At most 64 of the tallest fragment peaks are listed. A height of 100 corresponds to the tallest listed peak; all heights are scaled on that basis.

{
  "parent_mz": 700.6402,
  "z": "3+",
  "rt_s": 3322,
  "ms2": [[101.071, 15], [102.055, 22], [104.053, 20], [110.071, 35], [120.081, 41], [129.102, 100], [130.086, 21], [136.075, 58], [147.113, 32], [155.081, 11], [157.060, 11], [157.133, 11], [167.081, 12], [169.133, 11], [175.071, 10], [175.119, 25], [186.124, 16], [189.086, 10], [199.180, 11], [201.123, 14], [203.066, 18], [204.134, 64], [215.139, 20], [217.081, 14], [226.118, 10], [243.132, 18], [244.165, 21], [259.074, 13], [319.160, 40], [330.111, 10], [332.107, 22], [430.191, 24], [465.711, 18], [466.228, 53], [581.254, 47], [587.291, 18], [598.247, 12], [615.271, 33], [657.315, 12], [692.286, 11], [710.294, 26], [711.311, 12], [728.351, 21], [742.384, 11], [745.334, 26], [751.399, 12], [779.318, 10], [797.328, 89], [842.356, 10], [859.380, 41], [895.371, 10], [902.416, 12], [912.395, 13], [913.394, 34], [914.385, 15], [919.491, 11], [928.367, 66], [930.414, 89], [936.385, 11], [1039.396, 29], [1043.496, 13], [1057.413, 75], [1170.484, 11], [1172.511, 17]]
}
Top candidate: SDIKGEDNAIEMSEDFDGK, 99%
Modified residues: none
Molecular formula: C86H134N22O37S
Intensity explained: 72%
Bonds covered: 13 of 18
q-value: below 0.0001
Source protein: Midasin (MDN1, Q9NU22)
Taxon: Homo sapiens
Precursor neutral mass: 2098.899 Da
Order not fixed by the main ion series: S1-D2, I3-D7
Marked peaks:
m/z 147.11: y1 +K
m/z 204.13: y2 +G
m/z 319.16: y3 +D
m/z 466.23: y4 +F
m/z 581.25: y5 +D
m/z 710.29: y6 +E
m/z 797.33: y7 +S
m/z 928.37: y8 +M
m/z 1057.41: y9 +E
m/z 1170.48: y10 +I
m/z 203.07: b2 +SD
m/z 745.33: b7
m/z 859.38: b8 +N
m/z 430.19: b8(2+)
m/z 930.41: b9 +A
m/z 465.71: b9(2+)
m/z 1043.50: b10 +I
m/z 129.10: y1-H2O
m/z 130.09: y1-NH3
m/z 186.12: y2-H2O
m/z 692.29: y6-H2O
m/z 779.32: y7-H2O
m/z 1039.40: y9-H2O
m/z 842.36: b8-NH3
m/z 912.40: b9-H2O
m/z 913.39: b9-NH3
m/z 175.07: a2
m/z 902.42: a9
m/z 189.09: internal SE-CO
m/z 215.14: internal IE-CO
m/z 217.08: internal SE
m/z 243.13: internal IE
m/z 332.11: internal SED
m/z 102.06: Imm-E
m/z 104.05: Imm-M
m/z 120.08: Imm-F

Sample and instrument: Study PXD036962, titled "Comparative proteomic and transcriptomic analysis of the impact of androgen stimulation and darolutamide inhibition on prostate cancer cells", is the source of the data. Origin (species): Homo sapiens. Sample conditions: strain: VCaP; material: prostate cancer cell line. Proteins were subjected to digestion with trypsin. Instrument: Q Exactive Plus; fragmentation: HCD.